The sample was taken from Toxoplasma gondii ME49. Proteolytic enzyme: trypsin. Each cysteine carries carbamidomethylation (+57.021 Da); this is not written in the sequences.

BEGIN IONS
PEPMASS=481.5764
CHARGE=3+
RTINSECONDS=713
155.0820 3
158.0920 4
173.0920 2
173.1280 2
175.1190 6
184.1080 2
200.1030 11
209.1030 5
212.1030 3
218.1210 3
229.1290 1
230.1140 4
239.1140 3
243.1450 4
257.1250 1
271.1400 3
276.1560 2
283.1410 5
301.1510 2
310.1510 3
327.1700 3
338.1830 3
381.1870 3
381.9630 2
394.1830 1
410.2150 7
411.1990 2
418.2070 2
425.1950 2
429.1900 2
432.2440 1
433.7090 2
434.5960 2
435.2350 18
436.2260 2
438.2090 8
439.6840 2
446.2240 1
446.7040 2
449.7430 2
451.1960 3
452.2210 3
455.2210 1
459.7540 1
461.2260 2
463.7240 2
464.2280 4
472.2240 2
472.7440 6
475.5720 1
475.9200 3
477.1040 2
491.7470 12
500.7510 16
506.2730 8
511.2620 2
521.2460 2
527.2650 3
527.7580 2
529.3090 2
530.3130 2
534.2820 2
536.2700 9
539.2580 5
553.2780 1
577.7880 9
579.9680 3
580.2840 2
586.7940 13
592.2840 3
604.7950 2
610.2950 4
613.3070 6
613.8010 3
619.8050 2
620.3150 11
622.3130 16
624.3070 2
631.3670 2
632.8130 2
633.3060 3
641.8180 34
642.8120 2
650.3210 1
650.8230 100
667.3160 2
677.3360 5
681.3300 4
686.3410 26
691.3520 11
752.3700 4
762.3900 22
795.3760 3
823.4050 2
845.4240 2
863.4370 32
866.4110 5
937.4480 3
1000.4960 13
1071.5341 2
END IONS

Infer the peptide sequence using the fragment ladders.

The uncharged mass of the precursor at m/z 481.5764 (3+) is 1441.707 Da.

y series, read from the C-terminus, starting from water plus a proton (19.018):
y1 175.1190: +156.1012 = R
y2 338.1830: +163.0640 = Y
y3 435.2350: +97.0520 = P
y4 506.2730: +71.0380 = A
y5 620.3150: +114.0420 = N
y6 691.3520: +71.0370 = A
y7 762.3900: +71.0380 = A
y8 863.4370: +101.0470 = T
y9 1000.4960: +137.0590 = H
y10 1071.5341: +71.0381 = A
From the last y ion up to MH+: 371.18 = a gap that this step does not resolve

Stepping through the b ions from the N-terminus, beginning from a proton (1.007):
b ion 200.1030: +199.0957 = tentatively A + Q, order unknown
b ion 271.1400: +71.0370 = A
b ion 580.2840: +309.1440 = a gap that this step does not resolve
b ion 681.3300: +101.0460 = T
b ion 752.3700: +71.0400 = A
b ion 823.4050: +71.0350 = A
b ion 937.4480: +114.0430 = N

Joining the ladders at b 271.1400 and y 1071.5341: 101.05 = T

What the steps support is [199.0957]ATAHTAANAPYR; they leave the rest open.

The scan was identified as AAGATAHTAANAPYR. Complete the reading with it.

199.0957 = AAG (calculated 199.096)
Whole peptide: calculated 1441.706 Da, measured 1441.707.

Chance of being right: 0.99
Identified fragments:
175.1190  y1 +R
338.1830  y2 +Y
435.2350  y3 +P
218.1210  y3^2
506.2730  y4 +A
620.3150  y5 +N
691.3520  y6 +A
762.3900  y7 +A
863.4370  y8 +T
1000.4960  y9 +H
500.7510  y9^2
1071.5341  y10 +A
536.2700  y10^2
586.7940  y11^2 +T
622.3130  y12^2 +A
650.8230  y13^2 +G
686.3410  y14^2 +A
200.1030  b3 +AAG
271.1400  b4 +A
580.2840  b7 +TAH
681.3300  b8 +T
752.3700  b9 +A
823.4050  b10 +A
937.4480  b11 +N
553.2780  b13^2 +AP
158.0920  y1-17
418.2070  y3-17
845.4240  y8-18
491.7470  y9-18^2
527.2650  y10-18^2
527.7580  y10-17^2
577.7880  y11-18^2
613.3070  y12-18^2
613.8010  y12-17^2
641.8180  y13-18^2
677.3360  y14-18^2
243.1450  a4
475.5720  parent-18^3
155.0820  int. AT-18
173.0920  int. AT
209.1030  int. AH
212.1030  int. GAT-18
230.1140  int. GAT
239.1140  int. HT
257.1250  int. AAN
283.1410  int. NAP
301.1510  int. AGAT
310.1510  int. TAH
381.1870  int. ATAH
411.1990  int. TAHT